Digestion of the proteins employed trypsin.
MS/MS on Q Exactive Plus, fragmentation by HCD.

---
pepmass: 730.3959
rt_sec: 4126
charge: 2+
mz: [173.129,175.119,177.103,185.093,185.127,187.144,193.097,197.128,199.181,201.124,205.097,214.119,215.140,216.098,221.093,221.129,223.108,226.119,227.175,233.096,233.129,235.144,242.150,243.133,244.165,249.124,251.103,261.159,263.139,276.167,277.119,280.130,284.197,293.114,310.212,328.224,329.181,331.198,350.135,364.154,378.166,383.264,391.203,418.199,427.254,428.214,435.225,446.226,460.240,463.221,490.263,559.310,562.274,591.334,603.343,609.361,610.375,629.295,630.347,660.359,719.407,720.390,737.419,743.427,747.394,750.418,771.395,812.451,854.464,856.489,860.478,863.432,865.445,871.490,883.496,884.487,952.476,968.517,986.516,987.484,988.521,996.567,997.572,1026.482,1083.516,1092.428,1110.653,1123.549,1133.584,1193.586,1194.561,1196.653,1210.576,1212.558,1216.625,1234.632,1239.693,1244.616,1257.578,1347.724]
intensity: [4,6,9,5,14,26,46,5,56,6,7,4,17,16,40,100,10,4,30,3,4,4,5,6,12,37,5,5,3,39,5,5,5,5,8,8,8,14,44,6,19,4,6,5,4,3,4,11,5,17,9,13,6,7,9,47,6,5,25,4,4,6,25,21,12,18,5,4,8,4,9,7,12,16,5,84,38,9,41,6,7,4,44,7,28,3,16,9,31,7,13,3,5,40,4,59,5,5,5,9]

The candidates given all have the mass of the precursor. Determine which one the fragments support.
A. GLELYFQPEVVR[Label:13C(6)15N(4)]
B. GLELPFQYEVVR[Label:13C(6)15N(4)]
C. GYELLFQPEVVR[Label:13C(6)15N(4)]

Answer C: GYELLFQPEVVR[Label:13C(6)15N(4)].

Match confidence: near certain, 99%
Labelled peaks:
185.127  y1
193.097  a2
221.093  b2
284.197  y2
350.135  b3
383.264  y3
435.225  a4
463.221  b4
609.361  y5
719.407  y6-H2O
720.390  y6-NH3
737.419  y6
884.487  y7
997.572  y8
1110.653  y9
1239.693  y10